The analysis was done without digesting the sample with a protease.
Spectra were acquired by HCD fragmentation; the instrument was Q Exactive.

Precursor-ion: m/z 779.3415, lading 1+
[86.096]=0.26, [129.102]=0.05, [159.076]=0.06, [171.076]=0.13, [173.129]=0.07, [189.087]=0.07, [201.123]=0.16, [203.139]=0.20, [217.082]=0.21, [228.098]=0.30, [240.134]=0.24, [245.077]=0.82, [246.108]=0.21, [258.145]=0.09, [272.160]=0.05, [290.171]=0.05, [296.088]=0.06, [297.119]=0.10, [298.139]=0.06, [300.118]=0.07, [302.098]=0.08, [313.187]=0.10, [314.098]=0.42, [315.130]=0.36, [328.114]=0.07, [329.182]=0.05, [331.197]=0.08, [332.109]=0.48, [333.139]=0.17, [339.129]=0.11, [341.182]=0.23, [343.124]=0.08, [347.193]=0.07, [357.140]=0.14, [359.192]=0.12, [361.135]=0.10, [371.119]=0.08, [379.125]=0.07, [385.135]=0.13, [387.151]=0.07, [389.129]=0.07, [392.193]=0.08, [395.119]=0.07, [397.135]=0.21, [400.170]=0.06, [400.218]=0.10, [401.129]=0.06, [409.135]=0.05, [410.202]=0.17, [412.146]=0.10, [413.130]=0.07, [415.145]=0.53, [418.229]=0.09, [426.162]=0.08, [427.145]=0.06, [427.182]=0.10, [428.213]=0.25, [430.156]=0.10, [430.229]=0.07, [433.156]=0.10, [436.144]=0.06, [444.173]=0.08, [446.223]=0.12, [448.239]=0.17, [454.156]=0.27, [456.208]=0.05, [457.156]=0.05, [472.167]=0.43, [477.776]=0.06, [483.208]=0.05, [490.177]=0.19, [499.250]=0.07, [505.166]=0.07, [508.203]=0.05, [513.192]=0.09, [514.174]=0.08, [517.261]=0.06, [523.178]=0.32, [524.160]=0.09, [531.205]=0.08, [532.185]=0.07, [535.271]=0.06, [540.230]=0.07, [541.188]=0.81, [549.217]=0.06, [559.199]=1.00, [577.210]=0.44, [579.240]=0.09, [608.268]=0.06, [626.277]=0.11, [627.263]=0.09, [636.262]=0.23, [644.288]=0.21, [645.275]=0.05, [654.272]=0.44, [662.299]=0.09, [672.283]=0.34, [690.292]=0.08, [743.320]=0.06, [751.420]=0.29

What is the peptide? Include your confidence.
DESTGSIA (99%)

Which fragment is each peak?
203.139 [y2]; 290.171 [y3]; 347.193 [y4]; 448.239 [y5]; 535.271 [y6]; 245.077 [b2]; 332.109 [b3]; 433.156 [b4]; 490.177 [b5]; 577.210 [b6]; 690.292 [b7]; 272.160 [y3-H2O]; 329.182 [y4-H2O]; 430.229 [y5-H2O]; 517.261 [y6-H2O]; 415.145 [b4-H2O]; 472.167 [b5-H2O]; 559.199 [b6-H2O]; 672.283 [b7-H2O]; 217.082 [a2]; 549.217 [a6]; 662.299 [a7]; 228.098 [internal-STG-H2O]; 240.134 [internal-GSI-H2O]; 246.108 [internal-STG]; 258.145 [internal-GSI]; 333.139 [internal-STGS]; 359.192 [internal-TGSI]; 86.096 [imm. L/I]

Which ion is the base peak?
Identity of m/z 559.199: b6-H2O - the first 6 residues (DESTGS), charge 1+ after loss of water.